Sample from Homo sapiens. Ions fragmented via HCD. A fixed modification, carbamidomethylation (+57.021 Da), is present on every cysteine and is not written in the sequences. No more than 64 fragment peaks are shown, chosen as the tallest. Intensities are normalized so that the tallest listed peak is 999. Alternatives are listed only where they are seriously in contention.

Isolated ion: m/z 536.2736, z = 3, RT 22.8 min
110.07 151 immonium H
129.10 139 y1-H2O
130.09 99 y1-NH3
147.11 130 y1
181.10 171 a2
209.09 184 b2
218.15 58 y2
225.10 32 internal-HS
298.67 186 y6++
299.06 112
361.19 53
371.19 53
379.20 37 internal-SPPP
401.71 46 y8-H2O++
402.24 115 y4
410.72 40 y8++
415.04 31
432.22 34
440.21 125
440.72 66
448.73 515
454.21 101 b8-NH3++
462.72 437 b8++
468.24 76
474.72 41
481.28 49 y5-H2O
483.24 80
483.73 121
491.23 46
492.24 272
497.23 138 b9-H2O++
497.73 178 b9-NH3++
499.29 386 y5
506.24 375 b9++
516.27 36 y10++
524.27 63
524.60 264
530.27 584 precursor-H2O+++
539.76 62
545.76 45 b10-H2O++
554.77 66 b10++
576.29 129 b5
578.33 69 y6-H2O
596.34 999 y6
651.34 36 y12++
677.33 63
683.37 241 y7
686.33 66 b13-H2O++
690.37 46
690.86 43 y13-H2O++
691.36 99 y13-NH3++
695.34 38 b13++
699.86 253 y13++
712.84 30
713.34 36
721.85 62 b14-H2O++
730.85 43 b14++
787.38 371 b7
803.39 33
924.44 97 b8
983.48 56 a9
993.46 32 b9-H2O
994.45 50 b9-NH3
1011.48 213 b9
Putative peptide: [Gln->pyro-Glu]-QPPNRPNHSPPPSAK
Conf.: 99%
Mods: cyclisation to pyroglutamate on the N-terminus
Molecular formula: C70H107N23O21
Monoisotopic mass: 1605.8012 Da
Precursor mass error: -1.4 ppm
Intensity explained: 75%
Bond coverage: 10 of 14
Organism: Homo sapiens
Observed mass: 1605.799 Da